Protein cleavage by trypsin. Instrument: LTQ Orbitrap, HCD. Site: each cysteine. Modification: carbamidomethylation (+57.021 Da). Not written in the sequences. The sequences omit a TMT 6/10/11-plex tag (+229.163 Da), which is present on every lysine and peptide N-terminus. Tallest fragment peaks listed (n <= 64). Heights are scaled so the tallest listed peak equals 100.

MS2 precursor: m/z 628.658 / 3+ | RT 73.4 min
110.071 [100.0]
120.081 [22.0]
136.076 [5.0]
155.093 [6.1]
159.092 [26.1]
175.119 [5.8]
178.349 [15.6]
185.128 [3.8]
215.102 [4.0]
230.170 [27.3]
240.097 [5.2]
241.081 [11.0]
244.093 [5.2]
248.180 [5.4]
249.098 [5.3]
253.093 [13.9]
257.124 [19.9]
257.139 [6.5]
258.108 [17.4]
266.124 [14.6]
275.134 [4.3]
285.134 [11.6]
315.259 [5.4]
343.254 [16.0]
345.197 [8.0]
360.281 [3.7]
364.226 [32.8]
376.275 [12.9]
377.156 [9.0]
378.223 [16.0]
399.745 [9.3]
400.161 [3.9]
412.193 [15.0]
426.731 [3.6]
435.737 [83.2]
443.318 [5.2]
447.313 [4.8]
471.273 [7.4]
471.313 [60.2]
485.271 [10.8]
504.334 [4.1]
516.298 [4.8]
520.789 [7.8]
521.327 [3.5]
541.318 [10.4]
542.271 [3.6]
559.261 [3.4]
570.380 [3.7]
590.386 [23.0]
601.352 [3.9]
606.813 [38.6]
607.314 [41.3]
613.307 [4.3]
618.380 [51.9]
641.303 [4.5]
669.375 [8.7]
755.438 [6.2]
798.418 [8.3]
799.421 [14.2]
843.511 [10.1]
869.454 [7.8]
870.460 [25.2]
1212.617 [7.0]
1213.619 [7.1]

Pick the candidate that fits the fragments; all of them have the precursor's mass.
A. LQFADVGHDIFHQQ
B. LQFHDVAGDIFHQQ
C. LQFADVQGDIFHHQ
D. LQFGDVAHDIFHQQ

Chosen: B (LQFHDVAGDIFHQQ). Totals of matched b and y ions: 9 for A, 15 for B, 4 for C and 9 for D.

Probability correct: 99%
Peak identities:
110.07: imm H
120.08: imm F
215.10: DV internal
230.17: whole tag
244.09: AGD internal
253.09: HD internal
257.12: y2-H2O
257.14: FH-CO internal
258.11: y2-NH3
266.12: HQ internal
275.13: y2
285.13: FH internal
315.26: a1
343.25: b1
378.22: b4 2+
400.16: FHD internal
412.19: y3
426.73: b5-H2O 2+
435.74: b5 2+
443.32: a2
471.31: b2
485.27: b6 2+
520.79: b7 2+
559.26: y4
590.39: a3
601.35: b3-NH3
606.81: b9 2+
607.31: b9 2+ 13C
618.38: b3
755.44: b4
869.45: b13 2+
870.46: b5
1212.62: b9
1213.62: b9 13C